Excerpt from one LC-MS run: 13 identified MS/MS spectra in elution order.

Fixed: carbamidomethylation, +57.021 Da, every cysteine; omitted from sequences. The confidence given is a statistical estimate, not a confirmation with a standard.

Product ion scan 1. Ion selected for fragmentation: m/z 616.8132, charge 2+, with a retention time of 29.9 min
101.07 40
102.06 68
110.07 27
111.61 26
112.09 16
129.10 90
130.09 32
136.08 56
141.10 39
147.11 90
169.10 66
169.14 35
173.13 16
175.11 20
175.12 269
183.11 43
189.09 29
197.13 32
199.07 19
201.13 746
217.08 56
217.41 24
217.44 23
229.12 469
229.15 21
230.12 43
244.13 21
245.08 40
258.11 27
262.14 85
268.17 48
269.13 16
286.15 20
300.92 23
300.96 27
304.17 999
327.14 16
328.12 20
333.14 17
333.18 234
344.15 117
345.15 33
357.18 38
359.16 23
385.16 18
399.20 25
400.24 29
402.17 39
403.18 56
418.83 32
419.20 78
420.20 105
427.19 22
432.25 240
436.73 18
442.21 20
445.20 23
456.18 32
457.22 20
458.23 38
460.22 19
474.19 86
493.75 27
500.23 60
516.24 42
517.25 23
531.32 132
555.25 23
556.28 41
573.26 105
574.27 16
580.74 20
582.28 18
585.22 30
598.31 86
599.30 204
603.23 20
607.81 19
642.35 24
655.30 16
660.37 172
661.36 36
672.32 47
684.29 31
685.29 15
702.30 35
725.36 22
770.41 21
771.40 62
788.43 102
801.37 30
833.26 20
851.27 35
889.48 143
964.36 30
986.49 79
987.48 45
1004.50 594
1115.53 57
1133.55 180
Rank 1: VEDTQEVVADK, 99%
Modifications: none
Calculated monoisotopic mass: 1231.5932 Da
Matched intensity: 58%
Ion assignments:
mz,ion
101.07,imm(Q)
102.06,imm(E)
129.10,y1-H2O
130.09,y1-NH3
147.11,y1
189.09,internal DT-CO
199.07,internal DT-H2O
201.13,a2
217.08,internal DT
229.12,b2
244.13,y2-H2O
245.08,internal ED
258.11,internal QE
262.14,y2
327.14,internal DTQ-H2O
333.18,y3
344.15,b3
345.15,internal DTQ
357.18,internal QEV
359.16,internal TQE
427.19,b4-H2O
432.25,y4
436.73,y8-NH3^2
445.20,b4
458.23,internal TQEV
474.19,internal EDTQ
493.75,y9-H2O^2
531.32,y5
555.25,b5-H2O
573.26,b5
607.81,prec-H2O^2
642.35,y6-H2O
660.37,y6
684.29,b6-H2O
702.30,b6
770.41,y7-H2O
771.40,y7-NH3
788.43,y7
801.37,b7
889.48,y8
986.49,y9-H2O
987.48,y9-NH3
1004.50,y9
1133.55,y10

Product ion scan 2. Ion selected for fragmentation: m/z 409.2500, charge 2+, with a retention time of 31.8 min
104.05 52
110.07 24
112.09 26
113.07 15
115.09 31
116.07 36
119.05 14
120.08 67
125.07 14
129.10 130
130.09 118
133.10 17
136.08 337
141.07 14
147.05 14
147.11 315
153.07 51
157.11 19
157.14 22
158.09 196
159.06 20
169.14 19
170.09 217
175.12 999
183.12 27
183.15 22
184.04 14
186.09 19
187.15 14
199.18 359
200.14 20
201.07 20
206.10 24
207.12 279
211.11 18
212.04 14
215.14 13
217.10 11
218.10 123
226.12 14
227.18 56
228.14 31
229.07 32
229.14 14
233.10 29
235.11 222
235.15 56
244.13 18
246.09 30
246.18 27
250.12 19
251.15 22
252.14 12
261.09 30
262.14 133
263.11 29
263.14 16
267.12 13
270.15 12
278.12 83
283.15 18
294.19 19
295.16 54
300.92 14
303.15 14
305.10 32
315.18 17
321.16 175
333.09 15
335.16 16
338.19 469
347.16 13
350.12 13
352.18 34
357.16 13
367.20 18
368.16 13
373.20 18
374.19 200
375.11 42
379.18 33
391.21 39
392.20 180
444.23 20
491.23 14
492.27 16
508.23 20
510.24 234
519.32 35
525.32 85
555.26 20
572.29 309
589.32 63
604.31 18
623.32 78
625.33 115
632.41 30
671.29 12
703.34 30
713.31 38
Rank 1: NALTTAVK, 90%
Modifications: none
Calculated monoisotopic mass: 816.4705 Da
Matched intensity: 12%
Ion assignments:
mz,ion
129.10,y1-H2O
130.09,y1-NH3
147.11,y1
158.09,a2
186.09,b2
246.18,y2
519.32,y5
632.41,y6

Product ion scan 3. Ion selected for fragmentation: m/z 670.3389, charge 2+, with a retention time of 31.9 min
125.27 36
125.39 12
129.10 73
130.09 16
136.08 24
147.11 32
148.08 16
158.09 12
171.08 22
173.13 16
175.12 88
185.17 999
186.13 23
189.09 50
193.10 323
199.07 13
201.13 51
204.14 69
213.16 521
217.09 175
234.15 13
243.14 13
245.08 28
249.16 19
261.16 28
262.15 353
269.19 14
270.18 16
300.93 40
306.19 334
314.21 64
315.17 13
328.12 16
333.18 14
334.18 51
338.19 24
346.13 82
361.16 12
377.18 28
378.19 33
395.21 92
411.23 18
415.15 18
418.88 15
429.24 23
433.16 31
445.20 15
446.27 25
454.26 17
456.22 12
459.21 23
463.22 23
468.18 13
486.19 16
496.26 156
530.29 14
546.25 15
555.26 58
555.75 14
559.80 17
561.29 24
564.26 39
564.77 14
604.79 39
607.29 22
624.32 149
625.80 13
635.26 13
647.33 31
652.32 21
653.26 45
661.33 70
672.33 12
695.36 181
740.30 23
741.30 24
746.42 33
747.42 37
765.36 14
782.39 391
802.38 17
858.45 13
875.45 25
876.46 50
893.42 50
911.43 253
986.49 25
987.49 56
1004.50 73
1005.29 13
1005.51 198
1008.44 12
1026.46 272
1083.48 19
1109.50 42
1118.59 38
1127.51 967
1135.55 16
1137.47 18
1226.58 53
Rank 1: LVTDESAQTGYR, 99%
Modifications: none
Calculated monoisotopic mass: 1338.6416 Da
Matched intensity: 66%
Ion assignments:
mz,ion
136.08,imm(Y)
158.09,y1-NH3
173.13,internal VT-CO
175.12,y1
185.17,a2
189.09,internal TD-CO
199.07,internal TD-H2O
201.13,internal VT
213.16,b2
217.09,internal TD
245.08,internal DE
314.21,b3
328.12,internal TDE-H2O
338.19,y2
346.13,internal TDE
378.19,y3-NH3
395.21,y3
411.23,b4-H2O
429.24,b4
433.16,internal TDES
445.20,internal VTDE
456.22,y8^2
496.26,y4
555.26,y10-H2O^2
555.75,y10-NH3^2
564.26,y10^2
604.79,y11-H2O^2
607.29,y5-NH3
624.32,y5
661.33,prec-H2O^2
695.36,y6
765.36,y7-NH3
782.39,y7
893.42,y8-H2O
911.43,y8
1026.46,y9
1109.50,y10-H2O
1127.51,y10
1226.58,y11

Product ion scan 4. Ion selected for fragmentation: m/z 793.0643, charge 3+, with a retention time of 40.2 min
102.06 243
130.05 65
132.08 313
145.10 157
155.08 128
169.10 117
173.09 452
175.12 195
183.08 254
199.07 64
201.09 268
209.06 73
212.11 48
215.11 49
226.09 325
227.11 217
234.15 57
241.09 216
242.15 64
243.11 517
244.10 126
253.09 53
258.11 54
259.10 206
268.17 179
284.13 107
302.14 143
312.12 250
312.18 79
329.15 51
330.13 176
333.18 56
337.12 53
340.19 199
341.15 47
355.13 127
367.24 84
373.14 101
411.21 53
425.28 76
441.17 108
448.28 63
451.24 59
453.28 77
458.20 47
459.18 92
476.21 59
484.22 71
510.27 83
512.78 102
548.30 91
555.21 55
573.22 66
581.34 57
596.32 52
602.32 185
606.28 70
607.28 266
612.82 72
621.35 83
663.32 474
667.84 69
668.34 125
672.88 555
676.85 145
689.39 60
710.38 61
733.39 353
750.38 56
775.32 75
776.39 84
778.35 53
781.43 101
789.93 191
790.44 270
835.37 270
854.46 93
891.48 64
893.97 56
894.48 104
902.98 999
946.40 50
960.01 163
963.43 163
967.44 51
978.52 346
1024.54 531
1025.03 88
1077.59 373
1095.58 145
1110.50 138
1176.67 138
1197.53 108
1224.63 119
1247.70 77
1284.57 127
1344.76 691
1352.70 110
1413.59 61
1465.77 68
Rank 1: EAEENPEIIQEAPHTTYIHR, 99%
Modifications: none
Calculated monoisotopic mass: 2376.1346 Da
Matched intensity: 45%
Species: Brochothrix thermosphacta
Ion assignments:
mz,ion
102.06,a1
173.09,a2
175.12,y1
183.08,b2-H2O
201.09,b2
302.14,a3
312.12,b3-H2O
312.18,y2
329.15,internal QEA
330.13,b3
340.19,internal PEI
341.15,internal ENP
355.13,internal EEN-H2O
373.14,internal EEN
441.17,b4-H2O
453.28,internal PEII
459.18,b4
512.78,y8^2
548.30,y9^2
555.21,b5-H2O
573.22,b5
581.34,internal PEIIQ
612.82,y10^2
667.84,y11-H2O^2
668.34,y11-NH3^2
676.85,y11^2
710.38,internal PEIIQE
733.39,y12^2
781.43,y13-NH3^2
789.93,y13^2
790.44,y6
854.46,y14^2
893.97,y15-H2O^2
894.48,y15-NH3^2
902.98,y15^2
960.01,y16^2
1024.54,y8
1095.58,y9
1224.63,y10
1352.70,y11
1465.77,y12
Apparently also in the isolation window: NQPAVVSTENVTLSK [z=2] - y2 234.15, b2 243.11, b4 411.21, y4 448.28, b5 510.27, y9 978.52, y10 1077.59, y11 1176.67, y12 1247.70, y13 1344.76

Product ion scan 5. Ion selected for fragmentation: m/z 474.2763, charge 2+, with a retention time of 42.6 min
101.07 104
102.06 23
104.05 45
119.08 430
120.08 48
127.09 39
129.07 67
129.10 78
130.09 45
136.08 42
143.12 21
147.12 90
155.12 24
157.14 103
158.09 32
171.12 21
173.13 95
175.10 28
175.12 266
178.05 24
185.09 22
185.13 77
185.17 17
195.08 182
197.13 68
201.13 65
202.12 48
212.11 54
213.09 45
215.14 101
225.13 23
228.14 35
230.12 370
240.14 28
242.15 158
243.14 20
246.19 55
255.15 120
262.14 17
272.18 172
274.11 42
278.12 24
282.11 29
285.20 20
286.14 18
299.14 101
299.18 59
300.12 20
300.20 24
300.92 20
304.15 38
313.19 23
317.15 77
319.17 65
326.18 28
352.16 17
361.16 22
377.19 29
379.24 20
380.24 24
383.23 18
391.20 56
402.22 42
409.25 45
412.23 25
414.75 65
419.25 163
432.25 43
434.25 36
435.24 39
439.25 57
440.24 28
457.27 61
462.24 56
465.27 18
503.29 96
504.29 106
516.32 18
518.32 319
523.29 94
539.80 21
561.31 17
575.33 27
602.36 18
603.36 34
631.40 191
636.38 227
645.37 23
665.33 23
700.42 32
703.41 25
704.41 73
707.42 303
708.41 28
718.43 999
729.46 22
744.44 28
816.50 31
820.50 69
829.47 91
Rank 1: TQSIVFPR, 99%
Modifications: none
Calculated monoisotopic mass: 946.5236 Da
Matched intensity: 47%
Species: Brochothrix thermosphacta
Ion assignments:
mz,ion
101.07,imm(Q)
120.08,imm(F)
158.09,y1-NH3
173.13,internal SI-CO
175.12,y1
201.13,internal SI
202.12,a2
212.11,b2-H2O
213.09,b2-NH3
230.12,b2
255.15,y2-NH3
272.18,y2
299.14,b3-H2O
300.12,b3-NH3
300.20,internal SIV
317.15,b3
402.22,y3-NH3
412.23,b4-H2O
414.75,y7-H2O^2
419.25,y3
465.27,prec-H2O^2
518.32,y4
631.40,y5
700.42,y6-H2O
718.43,y6
829.47,y7-NH3
Apparently also in the isolation window: GALAINYVK [z=2] - b2 129.07, y1 147.12, b3 242.15, y2 246.19, b4 313.19, y3 409.25, y4 523.29, y5 636.38, y6 707.42, y7 820.50

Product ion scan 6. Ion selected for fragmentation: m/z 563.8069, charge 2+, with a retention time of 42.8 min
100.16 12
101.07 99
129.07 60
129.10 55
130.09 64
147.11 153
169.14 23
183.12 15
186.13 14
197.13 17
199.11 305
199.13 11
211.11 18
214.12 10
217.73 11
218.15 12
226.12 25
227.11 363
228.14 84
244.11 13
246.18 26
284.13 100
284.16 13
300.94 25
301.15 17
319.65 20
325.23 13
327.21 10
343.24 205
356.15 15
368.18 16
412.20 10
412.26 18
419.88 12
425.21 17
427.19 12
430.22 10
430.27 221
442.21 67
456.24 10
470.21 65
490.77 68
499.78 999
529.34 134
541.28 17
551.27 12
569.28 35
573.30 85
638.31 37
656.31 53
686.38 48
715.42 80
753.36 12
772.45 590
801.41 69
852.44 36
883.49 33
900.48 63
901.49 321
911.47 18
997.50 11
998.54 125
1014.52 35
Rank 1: GAPEGWVSPVK, 99%
Modifications: none
Calculated monoisotopic mass: 1125.5819 Da
Matched intensity: 83%
Species: Brochothrix thermosphacta
Ion assignments:
mz,ion
101.07,a2
129.07,b2
129.10,y1-H2O
130.09,y1-NH3
147.11,y1
169.14,internal PV-CO
197.13,internal PV
199.11,internal PE-CO
226.12,b3
227.11,internal PE
244.11,internal GW
246.18,y2
284.13,internal PEG
284.16,internal VSP
325.23,y3-H2O
343.24,y3
412.26,y4-H2O
430.22,internal GWVS
430.27,y4
470.21,internal PEGW
490.77,y9-H2O^2
499.78,y9^2
529.34,y5
569.28,internal PEGWV
656.31,internal PEGWVS
715.42,y6
772.45,y7
883.49,y8-H2O
901.49,y8
998.54,y9

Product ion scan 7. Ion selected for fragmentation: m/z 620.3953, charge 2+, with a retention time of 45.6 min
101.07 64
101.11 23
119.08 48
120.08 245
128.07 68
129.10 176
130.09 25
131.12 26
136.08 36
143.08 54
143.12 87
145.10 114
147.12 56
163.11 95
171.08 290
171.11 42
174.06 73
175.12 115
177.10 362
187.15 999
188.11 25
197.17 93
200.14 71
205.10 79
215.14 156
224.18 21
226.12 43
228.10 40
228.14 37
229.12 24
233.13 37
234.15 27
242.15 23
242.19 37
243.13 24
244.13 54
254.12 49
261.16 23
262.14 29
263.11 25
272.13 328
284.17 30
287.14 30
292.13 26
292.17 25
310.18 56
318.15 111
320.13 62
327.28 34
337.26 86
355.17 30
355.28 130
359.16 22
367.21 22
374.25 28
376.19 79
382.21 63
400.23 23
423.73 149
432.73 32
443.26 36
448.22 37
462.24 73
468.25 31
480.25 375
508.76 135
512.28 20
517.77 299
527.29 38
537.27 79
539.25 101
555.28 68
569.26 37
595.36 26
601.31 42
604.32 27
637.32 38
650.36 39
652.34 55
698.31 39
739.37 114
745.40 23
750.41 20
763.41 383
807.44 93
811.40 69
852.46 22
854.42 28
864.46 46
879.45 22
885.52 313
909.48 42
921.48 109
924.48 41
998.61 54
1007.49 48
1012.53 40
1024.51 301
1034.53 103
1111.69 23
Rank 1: KLIPATLELGGK, 90%
Modifications: none
Calculated monoisotopic mass: 1238.7598 Da
Matched intensity: 13%
Species: Brochothrix thermosphacta
Ion assignments:
mz,ion
101.11,a1
129.10,y1-H2O
130.09,y1-NH3
147.12,y1
224.18,b2-H2O
242.19,b2
244.13,y3-NH3
261.16,y3
327.28,a3
337.26,b3-H2O
355.28,b3
374.25,y4
443.26,y9^2
885.52,y9
998.61,y10
1111.69,y11
Apparently also in the isolation window: TLNGLSLYNDK [z=2] - b2 215.14, y2 262.14, y3 376.19, y4 539.25, y5 652.34, y6 739.37, y7 852.46, y8 909.48

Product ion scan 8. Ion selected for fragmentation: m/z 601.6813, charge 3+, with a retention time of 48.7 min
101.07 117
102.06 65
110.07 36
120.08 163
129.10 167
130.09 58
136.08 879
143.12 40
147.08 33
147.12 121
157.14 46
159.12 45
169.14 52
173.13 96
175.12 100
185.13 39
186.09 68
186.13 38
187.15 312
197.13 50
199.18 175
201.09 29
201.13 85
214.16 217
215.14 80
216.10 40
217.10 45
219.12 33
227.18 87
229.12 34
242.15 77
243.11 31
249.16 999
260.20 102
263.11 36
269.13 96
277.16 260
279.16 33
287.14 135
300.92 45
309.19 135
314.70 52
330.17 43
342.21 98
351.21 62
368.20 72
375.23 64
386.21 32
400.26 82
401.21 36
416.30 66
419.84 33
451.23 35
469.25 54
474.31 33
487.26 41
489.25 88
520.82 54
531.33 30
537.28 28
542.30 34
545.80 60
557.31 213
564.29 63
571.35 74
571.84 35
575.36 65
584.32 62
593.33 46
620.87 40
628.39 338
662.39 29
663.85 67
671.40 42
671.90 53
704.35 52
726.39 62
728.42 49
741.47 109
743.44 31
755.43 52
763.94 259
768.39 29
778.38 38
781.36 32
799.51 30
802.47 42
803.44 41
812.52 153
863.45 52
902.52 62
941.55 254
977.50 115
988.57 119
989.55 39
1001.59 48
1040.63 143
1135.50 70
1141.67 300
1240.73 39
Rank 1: YIANTVTVEALPDKLR, 99%
Modifications: none
Calculated monoisotopic mass: 1801.9938 Da
Matched intensity: 53%
Species: Brochothrix thermosphacta
Ion assignments:
mz,ion
102.06,imm(E)
136.08,imm(Y)
157.14,internal IA-CO
173.13,internal TV-CO
175.12,y1
185.13,internal IA
186.09,internal AN
201.09,internal EA
201.13,internal TV
216.10,internal NT
229.12,internal VE
249.16,a2
269.13,internal ANT-H2O
277.16,b2
287.14,internal ANT
314.70,y5^2
330.17,internal TVE
386.21,internal ANTV
401.21,internal TVEA
416.30,y3
520.82,y9^2
531.33,y4
571.35,y10^2
620.87,y11^2
628.39,y5
662.39,y12-H2O^2
671.40,y12^2
728.42,y13^2
741.47,y6
755.43,y14-NH3^2
763.94,y14^2
812.52,y7
941.55,y8
1040.63,y9
1141.67,y10
1240.73,y11

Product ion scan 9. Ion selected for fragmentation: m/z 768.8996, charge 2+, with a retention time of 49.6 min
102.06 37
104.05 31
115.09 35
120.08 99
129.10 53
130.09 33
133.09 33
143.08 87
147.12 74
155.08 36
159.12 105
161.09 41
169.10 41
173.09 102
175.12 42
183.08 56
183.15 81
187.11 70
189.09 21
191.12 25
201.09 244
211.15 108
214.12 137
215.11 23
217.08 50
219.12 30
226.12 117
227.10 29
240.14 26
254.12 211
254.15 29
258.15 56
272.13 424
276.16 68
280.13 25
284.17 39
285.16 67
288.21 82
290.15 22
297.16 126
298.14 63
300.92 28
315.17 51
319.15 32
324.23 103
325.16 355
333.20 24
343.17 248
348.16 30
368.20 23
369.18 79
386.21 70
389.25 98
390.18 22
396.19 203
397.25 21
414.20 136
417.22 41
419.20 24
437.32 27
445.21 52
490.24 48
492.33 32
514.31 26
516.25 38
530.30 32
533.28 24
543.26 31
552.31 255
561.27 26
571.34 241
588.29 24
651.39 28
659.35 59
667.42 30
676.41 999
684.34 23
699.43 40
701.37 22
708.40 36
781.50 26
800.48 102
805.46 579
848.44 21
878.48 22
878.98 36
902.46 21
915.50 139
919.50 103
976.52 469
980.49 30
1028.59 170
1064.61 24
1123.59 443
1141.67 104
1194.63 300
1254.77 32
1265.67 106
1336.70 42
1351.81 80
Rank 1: EAAAAFGNPGVYLEK, 99%
Modifications: none
Calculated monoisotopic mass: 1535.7620 Da
Matched intensity: 59%
Species: Brochothrix thermosphacta
Ion assignments:
mz,ion
102.06,a1
115.09,internal AA-CO
120.08,imm(F)
129.10,y1-H2O
130.09,y1-NH3
143.08,internal AA
147.12,y1
155.08,internal PG
173.09,a2
183.08,b2-H2O
191.12,internal AF-CO
201.09,b2
214.12,internal AAA
219.12,internal AF
254.12,b3-H2O
254.15,internal PGV
258.15,y2-H2O
272.13,b3
276.16,y2
285.16,internal AAAA
290.15,internal AAF
315.17,a4
319.15,internal FGN
325.16,b4-H2O
343.17,b4
368.20,internal NPGV
386.21,a5
389.25,y3
390.18,internal AFGN
396.19,b5-H2O
414.20,b5
417.22,internal PGVY
530.30,internal PGVYL
533.28,a6
543.26,b6-H2O
552.31,y4
561.27,b6
659.35,internal PGVYLE
708.40,y6
805.46,y7
919.50,y8
976.52,y9
1123.59,y10
1194.63,y11
1265.67,y12
1336.70,y13

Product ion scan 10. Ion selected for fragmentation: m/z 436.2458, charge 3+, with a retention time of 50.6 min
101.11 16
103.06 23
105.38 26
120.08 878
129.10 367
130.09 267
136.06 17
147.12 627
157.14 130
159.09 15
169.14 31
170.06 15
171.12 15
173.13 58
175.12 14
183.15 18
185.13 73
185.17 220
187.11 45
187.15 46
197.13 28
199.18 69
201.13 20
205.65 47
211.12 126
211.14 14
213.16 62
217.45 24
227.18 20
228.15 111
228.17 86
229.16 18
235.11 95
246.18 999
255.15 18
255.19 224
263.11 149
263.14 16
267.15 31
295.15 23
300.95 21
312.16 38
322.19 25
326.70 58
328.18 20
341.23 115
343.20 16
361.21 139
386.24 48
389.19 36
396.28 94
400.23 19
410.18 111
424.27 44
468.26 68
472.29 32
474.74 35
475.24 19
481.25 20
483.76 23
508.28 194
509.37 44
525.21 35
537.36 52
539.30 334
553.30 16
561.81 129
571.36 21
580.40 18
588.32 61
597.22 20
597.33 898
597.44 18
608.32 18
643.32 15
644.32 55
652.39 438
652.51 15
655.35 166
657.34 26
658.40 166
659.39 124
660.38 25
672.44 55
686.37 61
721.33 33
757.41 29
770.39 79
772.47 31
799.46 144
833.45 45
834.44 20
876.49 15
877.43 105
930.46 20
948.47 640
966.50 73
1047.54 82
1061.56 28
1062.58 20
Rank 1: IARPVDFFDVK, 90%
Modifications: none
Calculated monoisotopic mass: 1305.7081 Da
Matched intensity: 67%
Species: Brochothrix thermosphacta
Ion assignments:
mz,ion
101.11,imm(K)
120.08,imm(F)
129.10,y1-H2O
130.09,y1-NH3
147.12,y1
157.14,a2
169.14,internal PV-CO
171.12,b3^2
185.13,b2
197.13,internal PV
228.15,internal AR
228.17,y2-H2O
229.16,y2-NH3
235.11,internal DF-CO
246.18,y2
263.11,internal DF
267.15,internal FF-CO
295.15,internal FF
312.16,internal PVD
326.70,b6^2
328.18,y5^2
341.23,b3
343.20,y3-H2O
361.21,y3
400.23,b7^2
410.18,internal DFF
424.27,internal ARPV
468.26,internal RPVD
483.76,y8^2
508.28,y4
509.37,a5
525.21,internal DFFD
537.36,b5
553.30,y9-NH3^2
561.81,y9^2
588.32,y10-H2O^2
597.33,y10^2
652.39,b6
655.35,y5
721.33,internal PVDFFD
770.39,y6
799.46,b7
966.50,y8
1061.56,b9

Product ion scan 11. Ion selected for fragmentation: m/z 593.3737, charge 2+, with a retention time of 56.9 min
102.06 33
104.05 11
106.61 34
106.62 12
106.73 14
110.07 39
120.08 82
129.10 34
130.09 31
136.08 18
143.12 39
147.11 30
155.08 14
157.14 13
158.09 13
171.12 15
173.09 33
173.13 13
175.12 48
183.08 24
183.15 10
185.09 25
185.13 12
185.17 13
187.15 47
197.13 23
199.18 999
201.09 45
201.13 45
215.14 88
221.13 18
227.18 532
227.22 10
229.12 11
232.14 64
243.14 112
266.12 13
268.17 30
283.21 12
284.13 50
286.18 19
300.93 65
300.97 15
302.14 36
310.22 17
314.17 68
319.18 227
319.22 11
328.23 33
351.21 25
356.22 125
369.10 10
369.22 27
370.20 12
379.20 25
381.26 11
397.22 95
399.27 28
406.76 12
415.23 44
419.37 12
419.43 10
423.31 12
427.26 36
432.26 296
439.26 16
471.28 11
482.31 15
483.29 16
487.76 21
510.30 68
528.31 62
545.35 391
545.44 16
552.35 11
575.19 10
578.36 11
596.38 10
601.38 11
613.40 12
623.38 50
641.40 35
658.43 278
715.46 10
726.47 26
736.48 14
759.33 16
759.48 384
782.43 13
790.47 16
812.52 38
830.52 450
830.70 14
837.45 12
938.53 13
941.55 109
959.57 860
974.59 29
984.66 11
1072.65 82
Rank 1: LLEATLLLSGR, 99%
Modifications: none
Calculated monoisotopic mass: 1184.7129 Da
Matched intensity: 84%
Species: Brochothrix thermosphacta
Ion assignments:
mz,ion
102.06,imm(E)
155.08,internal AT-H2O
158.09,y1-NH3
173.09,internal AT
173.13,internal LS-CO
175.12,y1
183.08,internal EA-H2O
187.15,internal TL-CO
197.13,internal TL-H2O
199.18,a2
201.09,internal EA
201.13,internal LS
215.14,internal TL
227.18,b2
232.14,y2
243.14,internal LE
268.17,internal ATL-H2O
284.13,internal EAT-H2O
286.18,internal ATL
302.14,internal EAT
314.17,internal LEA
319.18,y3
328.23,a3
356.22,b3
399.27,a4
406.76,y8-H2O^2
415.23,internal LEAT
427.26,b4
432.26,y4
471.28,y9-H2O^2
510.30,b5-H2O
528.31,b5
545.35,y5
613.40,a6
623.38,b6-H2O
641.40,b6
658.43,y6
736.48,b7-H2O
759.48,y7
812.52,y8-H2O
830.52,y8
941.55,y9-H2O
959.57,y9
1072.65,y10

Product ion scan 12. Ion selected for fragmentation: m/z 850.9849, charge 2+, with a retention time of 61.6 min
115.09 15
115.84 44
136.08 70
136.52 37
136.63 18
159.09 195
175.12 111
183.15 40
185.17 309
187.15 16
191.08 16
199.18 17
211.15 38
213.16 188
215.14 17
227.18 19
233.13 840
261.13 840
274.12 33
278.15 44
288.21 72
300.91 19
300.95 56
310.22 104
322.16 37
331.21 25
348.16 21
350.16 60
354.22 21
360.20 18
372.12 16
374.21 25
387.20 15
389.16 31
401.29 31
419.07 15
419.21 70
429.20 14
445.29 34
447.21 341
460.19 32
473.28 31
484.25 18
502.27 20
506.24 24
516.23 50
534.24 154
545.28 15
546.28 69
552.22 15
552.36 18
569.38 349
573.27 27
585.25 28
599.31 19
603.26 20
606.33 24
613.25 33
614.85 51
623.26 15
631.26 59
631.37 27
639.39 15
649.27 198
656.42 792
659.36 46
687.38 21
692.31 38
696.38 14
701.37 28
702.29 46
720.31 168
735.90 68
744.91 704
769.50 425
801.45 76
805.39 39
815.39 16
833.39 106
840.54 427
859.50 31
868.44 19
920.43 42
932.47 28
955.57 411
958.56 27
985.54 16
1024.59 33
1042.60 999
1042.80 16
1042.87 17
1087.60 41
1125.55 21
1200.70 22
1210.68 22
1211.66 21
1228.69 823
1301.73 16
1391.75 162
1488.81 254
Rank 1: VLPYWSDAISPALLR, 99%
Modifications: none
Calculated monoisotopic mass: 1699.9297 Da
Matched intensity: 87%
Species: Brochothrix thermosphacta
Ion assignments:
mz,ion
136.08,imm(Y)
159.09,imm(W)
175.12,y1
183.15,internal LP-CO
185.17,a2
199.18,internal LL-CO
211.15,internal LP
213.16,b2
227.18,internal LL
233.13,internal PY-CO
261.13,internal PY
274.12,internal WS
288.21,y2
310.22,b3
322.16,internal YW-CO
350.16,internal YW
374.21,internal LPY
387.20,internal SDAI
401.29,y3
445.29,a4
447.21,internal PYW
460.19,internal WSDA
473.28,b4
534.24,internal PYWS
552.22,internal YWSD
552.36,y5-NH3
569.38,y5
606.33,y11-NH3^2
614.85,y11^2
631.37,a5
639.39,y6-NH3
649.27,internal PYWSD
656.42,y6
659.36,b5
687.38,y12-H2O^2
696.38,y12^2
720.31,internal PYWSDA
735.90,y13-H2O^2
744.91,y13^2
769.50,y7
801.45,y14^2
840.54,y8
932.47,b8
955.57,y9
1024.59,y10-H2O
1042.60,y10
1210.68,y11-H2O
1211.66,y11-NH3
1228.69,y11
1391.75,y12
1488.81,y13

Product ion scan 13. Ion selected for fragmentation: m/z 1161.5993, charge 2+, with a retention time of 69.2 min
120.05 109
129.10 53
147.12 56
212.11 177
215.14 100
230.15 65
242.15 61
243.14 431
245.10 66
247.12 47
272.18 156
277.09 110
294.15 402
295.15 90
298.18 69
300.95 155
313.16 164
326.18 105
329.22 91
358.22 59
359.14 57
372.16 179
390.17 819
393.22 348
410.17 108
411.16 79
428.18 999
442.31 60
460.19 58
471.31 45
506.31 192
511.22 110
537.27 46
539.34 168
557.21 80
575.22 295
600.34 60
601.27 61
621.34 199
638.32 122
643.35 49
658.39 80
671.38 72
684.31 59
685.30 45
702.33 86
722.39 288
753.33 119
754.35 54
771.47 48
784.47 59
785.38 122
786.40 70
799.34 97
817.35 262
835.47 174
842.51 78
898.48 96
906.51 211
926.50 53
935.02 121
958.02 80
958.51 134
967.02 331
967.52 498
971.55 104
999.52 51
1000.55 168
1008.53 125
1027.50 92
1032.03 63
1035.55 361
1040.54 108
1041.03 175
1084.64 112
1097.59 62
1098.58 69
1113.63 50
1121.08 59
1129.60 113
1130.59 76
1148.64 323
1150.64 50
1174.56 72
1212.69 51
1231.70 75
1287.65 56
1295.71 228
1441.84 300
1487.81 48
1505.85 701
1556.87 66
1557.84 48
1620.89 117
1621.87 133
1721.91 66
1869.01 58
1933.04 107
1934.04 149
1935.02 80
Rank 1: LEM[+15.9949]PNTDPLFIEALTDIVM[+15.9949]K, 99%
Modifications: oxidation on M3 and oxidation on M19
Calculated monoisotopic mass: 2321.1535 Da
Matched intensity: 78%
Species: Brochothrix thermosphacta
Ion assignments:
mz,ion
129.10,y1-H2O
147.12,y1
212.11,internal PN
215.14,a2
230.15,y2-CH4SO
243.14,b2
245.10,internal M[+15.9949]P
247.12,internal VM[+15.9949]
277.09,internal EM[+15.9949]
294.15,y2
295.15,internal PNT-H2O
313.16,internal PNT
326.18,b3-CH4SO
329.22,y3-CH4SO
358.22,internal PLF
359.14,internal M[+15.9949]PN
372.16,b3-H2O
390.17,b3
393.22,y3
428.18,internal PNTD
442.31,y4-CH4SO
460.19,internal M[+15.9949]PNT
471.31,internal PLFI
506.31,y4
537.27,b5-CH4SO
600.34,internal PLFIE
601.27,b5
621.34,y5
638.32,b6-CH4SO
671.38,internal PLFIEA
684.31,b6-H2O
685.30,b6-NH3
702.33,b6
722.39,y6
771.47,y7-CH4SO
799.34,b7-H2O
817.35,b7
835.47,y7
842.51,y8-CH4SO
906.51,y8
935.02,y17-CH4SO^2
958.51,y17-NH3^2
967.02,y17^2
967.52,y17^2 M+1
971.55,y9-CH4SO
1008.53,y18-CH4SO^2
1027.50,b9
1032.03,y18-NH3^2
1035.55,y9
1040.54,y18^2
1041.03,y18^2 M+1
1084.64,y10-CH4SO
1129.60,prec-CH4SO^2
1148.64,y10
1174.56,b10
1287.65,b11
1295.71,y11
1441.84,y13-CH4SO
1505.85,y13
1556.87,y14-CH4SO
1620.89,y14
1721.91,y15
1869.01,y17-CH4SO
1933.04,y17
1934.04,y17 M+1

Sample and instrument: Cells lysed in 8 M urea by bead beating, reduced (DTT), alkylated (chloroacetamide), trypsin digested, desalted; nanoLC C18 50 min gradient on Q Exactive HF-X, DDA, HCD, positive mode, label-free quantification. Recorded for this sample: material: bacterial cells; medium: meat simulation medium; time: exponential growth phase. Enzyme used for proteolysis: trypsin. The mass spectrometer used was Q Exactive HF-X, with HCD as the fragmentation method.